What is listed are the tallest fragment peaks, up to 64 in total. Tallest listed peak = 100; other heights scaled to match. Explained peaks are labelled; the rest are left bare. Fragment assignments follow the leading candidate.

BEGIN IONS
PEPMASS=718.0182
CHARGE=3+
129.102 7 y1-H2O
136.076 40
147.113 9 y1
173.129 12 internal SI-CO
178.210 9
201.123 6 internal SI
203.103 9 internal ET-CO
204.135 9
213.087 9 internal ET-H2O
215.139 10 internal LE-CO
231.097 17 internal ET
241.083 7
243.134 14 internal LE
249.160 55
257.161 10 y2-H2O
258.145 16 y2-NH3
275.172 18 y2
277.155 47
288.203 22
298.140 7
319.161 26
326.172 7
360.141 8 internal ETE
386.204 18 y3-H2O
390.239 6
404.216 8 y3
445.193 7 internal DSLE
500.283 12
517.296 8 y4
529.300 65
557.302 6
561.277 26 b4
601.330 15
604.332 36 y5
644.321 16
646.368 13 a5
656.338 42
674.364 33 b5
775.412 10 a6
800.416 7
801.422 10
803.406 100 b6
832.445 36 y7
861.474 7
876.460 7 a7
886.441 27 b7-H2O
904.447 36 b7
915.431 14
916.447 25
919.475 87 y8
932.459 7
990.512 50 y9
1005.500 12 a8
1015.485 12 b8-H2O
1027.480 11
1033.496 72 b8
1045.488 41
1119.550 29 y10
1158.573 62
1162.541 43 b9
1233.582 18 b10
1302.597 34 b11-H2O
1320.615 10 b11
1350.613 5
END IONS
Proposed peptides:
1. FREQLETEEASIDSLEQK (near certain, 99%)
Backbone bonds with an ion: 13 of 17; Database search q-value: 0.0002

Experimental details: Species listed for the study: Spodoptera frugiperda and Trichoplusia ni. The protease used was trypsin. Note that fragments of known charge are reported as if singly charged.